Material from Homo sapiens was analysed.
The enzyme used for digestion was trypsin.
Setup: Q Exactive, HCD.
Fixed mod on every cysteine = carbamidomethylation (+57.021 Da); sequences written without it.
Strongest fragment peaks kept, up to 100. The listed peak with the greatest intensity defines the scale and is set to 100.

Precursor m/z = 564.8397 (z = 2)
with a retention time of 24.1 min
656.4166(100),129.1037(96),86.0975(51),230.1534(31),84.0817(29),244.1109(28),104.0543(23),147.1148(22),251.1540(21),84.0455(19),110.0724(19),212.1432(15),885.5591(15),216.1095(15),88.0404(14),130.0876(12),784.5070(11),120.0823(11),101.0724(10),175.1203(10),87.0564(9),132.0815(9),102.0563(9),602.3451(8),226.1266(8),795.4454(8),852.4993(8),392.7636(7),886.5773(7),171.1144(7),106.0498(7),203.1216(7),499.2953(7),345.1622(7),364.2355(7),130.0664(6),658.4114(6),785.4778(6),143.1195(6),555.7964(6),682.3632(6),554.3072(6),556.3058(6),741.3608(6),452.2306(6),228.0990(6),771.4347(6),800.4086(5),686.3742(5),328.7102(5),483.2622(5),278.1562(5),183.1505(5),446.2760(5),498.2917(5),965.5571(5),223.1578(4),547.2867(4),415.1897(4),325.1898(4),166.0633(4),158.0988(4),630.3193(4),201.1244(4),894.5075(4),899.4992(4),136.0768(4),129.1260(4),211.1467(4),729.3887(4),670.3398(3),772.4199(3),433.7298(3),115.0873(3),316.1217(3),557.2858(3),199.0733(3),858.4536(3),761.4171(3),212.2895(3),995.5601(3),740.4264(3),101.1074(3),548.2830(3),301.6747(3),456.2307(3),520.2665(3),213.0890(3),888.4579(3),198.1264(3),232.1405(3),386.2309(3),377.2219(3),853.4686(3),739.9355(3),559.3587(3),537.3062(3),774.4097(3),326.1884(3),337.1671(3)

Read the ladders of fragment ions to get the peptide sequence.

The precursor sits at m/z 564.8397 with charge 2+, so the neutral mass is 1127.665 Da.

The y ions, taken from the C-terminus, build up from water plus a proton (19.018):
y1 175.1203: +156.1025 = R
y2 232.1405: +57.0202 = G
y4 446.2760: +214.1355 = tentatively L/I + T, order unknown
y5 559.3587: +113.0827 = L/I
y6 656.4166: +97.0579 = P
y7 784.5070: +128.0904 = K
y8 885.5591: +101.0521 = T
MH+ minus the last y ion: 243.11 = tentatively D + K, or G + W, order unknown

b ladder, starting at 1.007 for a proton, read from the N-terminus:
b2 244.1109: +243.1036 = tentatively D + K, or D + Q, or E + N, or G + W, order unknown
b3 345.1622: +101.0513 = T

Reading, N- to C-terminus: [243.1036]TKPL[214.1355]GR (unresolved stretches are given as masses). I and L are not distinguished.

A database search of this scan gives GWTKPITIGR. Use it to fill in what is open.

243.1036 Da is GW, whose residues add up to 243.101.
214.1355 Da is TI, whose residues add up to 214.132.
Total: 1127.645 Da calculated, 1127.665 Da from the precursor.

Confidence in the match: 99%
Peak annotations: {"y1": 175.12, "y2": 232.14, "y4": 446.28, "y5": 559.36, "y6": 656.42, "y6++": 328.71, "y7": 784.51, "y7++": 392.76, "y8": 885.56, "b2": 244.11, "b3": 345.16, "b4-NH3": 456.23, "a2": 216.11, "imm K-NH3": 84.08, "imm L/I": 86.10, "imm K": 101.11}